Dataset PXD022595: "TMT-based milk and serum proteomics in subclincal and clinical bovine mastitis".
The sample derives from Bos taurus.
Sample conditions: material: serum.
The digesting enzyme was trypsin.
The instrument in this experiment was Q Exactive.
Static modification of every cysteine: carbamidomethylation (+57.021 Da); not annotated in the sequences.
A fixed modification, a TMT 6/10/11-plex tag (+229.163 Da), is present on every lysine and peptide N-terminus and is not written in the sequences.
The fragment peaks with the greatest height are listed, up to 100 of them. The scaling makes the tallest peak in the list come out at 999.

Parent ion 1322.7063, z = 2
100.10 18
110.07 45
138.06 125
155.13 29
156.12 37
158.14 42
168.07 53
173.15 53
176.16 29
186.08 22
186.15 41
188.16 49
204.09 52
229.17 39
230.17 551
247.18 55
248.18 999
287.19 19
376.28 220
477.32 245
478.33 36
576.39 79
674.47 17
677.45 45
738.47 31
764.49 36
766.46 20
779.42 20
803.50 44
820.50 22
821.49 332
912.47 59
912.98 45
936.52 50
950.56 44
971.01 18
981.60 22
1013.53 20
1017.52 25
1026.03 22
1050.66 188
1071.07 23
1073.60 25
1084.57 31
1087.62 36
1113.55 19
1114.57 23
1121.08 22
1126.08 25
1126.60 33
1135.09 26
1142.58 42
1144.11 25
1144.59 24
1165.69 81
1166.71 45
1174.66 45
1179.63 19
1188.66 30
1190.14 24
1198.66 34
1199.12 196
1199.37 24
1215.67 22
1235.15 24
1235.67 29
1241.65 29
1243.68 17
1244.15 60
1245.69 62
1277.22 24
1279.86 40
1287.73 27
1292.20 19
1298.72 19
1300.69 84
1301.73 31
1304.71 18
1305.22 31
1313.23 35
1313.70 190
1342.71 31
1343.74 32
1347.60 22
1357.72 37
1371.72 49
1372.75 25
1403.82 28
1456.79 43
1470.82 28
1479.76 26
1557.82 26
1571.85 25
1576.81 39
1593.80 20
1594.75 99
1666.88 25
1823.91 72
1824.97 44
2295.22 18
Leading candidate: SKGSYSCEVTHEGSTVTK
Certainty: probable, 90%
Modified residues: only the fixed ones
Chemical formula: C104[13C]12H189N26[15N]3O38S
Mass error: +7.5 ppm
Intensity explained: 38%
Bond coverage: 13 of 17
Order not shown by the fragments: S1-K2, G3-Y5, C7-E8
Fragment annotation:
| m/z | ion |
|---|---|
| 110.07 | imm H |
| 230.17 | whole tag |
| 376.28 | y1 |
| 477.32 | y2 |
| 576.39 | y3 |
| 674.47 | b2 |
| 677.45 | y4 |
| 764.49 | y5 |
| 779.42 | b10^2+ |
| 803.50 | y6-H2O |
| 821.49 | y6 |
| 912.47 | b12^2+ |
| 950.56 | y7 |
| 981.60 | b5 |
| 1026.03 | b15-H2O^2+ |
| 1084.57 | b16^2+ |
| 1087.62 | y8 |
| 1126.08 | b17-H2O^2+ |
| 1135.09 | b17^2+ |
| 1188.66 | y9 |
| 1287.73 | y10 |
| 1313.70 | p-H2O^2+ |
| 1357.72 | b8 |
| 1456.79 | b9 |
| 1557.82 | b10 |
| 1576.81 | y12 |
| 1823.91 | b12 |